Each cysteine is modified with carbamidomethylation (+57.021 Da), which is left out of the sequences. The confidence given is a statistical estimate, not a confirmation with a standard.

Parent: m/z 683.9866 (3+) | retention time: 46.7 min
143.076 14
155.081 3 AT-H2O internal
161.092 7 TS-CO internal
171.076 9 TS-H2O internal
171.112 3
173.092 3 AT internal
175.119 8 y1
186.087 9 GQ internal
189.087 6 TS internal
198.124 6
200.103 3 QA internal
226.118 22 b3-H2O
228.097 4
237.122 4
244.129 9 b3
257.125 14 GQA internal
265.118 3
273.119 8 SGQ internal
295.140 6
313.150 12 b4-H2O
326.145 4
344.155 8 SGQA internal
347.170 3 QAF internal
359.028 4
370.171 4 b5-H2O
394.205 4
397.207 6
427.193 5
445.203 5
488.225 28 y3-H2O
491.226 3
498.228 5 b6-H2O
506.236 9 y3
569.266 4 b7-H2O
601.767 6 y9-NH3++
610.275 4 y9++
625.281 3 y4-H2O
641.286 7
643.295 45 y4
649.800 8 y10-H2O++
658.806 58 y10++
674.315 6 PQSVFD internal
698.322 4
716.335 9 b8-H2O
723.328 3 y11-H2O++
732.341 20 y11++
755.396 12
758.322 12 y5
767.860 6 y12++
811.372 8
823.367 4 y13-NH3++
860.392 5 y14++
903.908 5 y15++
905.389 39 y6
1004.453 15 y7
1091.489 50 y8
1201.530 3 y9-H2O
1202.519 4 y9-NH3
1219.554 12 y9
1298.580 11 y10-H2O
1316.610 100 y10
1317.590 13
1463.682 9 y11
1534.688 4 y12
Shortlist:
#1 AATSGQAFPQSVFDHW(+15.99)ER (0.75)

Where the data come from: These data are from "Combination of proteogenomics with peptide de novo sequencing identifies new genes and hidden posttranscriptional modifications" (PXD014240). The material is from Sordaria macrospora. The proteins underwent trypsin digestion.